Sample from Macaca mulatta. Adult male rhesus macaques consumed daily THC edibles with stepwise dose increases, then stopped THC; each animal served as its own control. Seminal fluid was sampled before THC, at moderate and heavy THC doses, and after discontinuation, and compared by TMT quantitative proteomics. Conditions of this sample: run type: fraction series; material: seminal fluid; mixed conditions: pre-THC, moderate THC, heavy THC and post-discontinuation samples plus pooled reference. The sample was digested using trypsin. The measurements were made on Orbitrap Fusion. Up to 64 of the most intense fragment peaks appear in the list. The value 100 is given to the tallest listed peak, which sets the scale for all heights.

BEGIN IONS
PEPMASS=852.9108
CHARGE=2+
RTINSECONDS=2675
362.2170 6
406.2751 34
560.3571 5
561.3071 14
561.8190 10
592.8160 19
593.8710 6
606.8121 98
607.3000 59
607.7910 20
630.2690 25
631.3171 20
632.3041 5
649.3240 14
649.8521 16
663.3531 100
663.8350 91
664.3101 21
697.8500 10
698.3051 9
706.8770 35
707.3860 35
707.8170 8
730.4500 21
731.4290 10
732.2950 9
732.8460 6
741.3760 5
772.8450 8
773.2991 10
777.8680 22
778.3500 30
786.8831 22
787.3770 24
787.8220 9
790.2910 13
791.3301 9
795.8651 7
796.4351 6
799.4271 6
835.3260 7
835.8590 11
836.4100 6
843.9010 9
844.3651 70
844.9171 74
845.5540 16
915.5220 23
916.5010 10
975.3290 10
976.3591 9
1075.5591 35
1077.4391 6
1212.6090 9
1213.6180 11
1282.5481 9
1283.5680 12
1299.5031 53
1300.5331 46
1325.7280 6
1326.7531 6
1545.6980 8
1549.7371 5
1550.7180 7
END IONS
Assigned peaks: 630.2690 is y5, 790.2910 is y6 +C[Carbamidomethyl], 406.2751 is b1 +[TMTpro]-T, 560.3571 is b3 +PG, 730.4500 is b5 +AV, 915.5220 is b7 +NA, 1075.5591 is b8 +C[Carbamidomethyl], 1212.6090 is b9 +H, 606.8121 is b9++, 1325.7280 is b10 +I, 663.3531 is b10++, 706.8770 is b11++ +S, 786.8831 is b12++ +C[Carbamidomethyl], 773.2991 is y6-NH3, 1282.5481 is y12-NH3, 697.8500 is b11-H2O++, 777.8680 is b12-H2O++, 778.3500 is b12-NH3++, 843.9010 is precursor-H2O++, 707.3860 is b11++ isotope, 787.3770 is b12++ isotope, 1213.6180 is b9 isotope, 1283.5680 is y12-NH3 isotope, 1326.7531 is b10 isotope
Interpretation: [TMTpro]-TPGAVNAC[Carbamidomethyl]HISC[Carbamidomethyl]N (prob. 0.99)
Formula: C63[13C]7H114N20[15N]2O23S2 | Calculated mass: 1703.8044 Da | Error: +1.5 ppm | Matched intensity: 45% | Taxon: Macaca mulatta | Stretches of unproven order: P2-G3, A4-V5, N6-A7